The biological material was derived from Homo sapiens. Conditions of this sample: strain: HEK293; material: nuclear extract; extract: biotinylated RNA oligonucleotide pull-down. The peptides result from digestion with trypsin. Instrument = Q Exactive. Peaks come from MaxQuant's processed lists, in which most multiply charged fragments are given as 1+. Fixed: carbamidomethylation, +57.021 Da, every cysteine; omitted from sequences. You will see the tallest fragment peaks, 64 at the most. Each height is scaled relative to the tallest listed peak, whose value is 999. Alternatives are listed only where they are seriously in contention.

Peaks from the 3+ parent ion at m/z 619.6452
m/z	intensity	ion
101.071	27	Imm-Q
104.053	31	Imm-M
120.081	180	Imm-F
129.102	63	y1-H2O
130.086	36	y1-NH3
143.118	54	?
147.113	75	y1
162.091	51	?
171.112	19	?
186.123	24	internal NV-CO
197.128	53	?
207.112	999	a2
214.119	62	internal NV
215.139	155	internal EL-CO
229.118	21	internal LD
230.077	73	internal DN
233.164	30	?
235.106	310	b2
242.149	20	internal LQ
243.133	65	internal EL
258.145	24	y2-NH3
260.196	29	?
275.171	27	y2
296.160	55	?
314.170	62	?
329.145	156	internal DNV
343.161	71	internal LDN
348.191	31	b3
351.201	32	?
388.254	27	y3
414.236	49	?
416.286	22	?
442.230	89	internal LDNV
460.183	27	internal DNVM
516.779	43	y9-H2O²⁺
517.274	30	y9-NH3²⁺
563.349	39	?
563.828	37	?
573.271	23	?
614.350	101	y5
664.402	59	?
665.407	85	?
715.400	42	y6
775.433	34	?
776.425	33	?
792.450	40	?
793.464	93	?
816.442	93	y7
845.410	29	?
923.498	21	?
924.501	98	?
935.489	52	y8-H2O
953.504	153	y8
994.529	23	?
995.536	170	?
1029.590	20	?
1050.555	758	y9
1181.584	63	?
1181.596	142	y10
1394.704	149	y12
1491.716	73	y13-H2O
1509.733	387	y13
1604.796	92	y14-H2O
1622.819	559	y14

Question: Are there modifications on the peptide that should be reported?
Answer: No reportable modification.

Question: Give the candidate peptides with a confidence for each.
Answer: SFLDNVMPHTTPELQK
How sure: 0.99

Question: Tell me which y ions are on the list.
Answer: y1, y2, y3, y5, y6, y7, y8, y9, y10, y12, y13 and y14.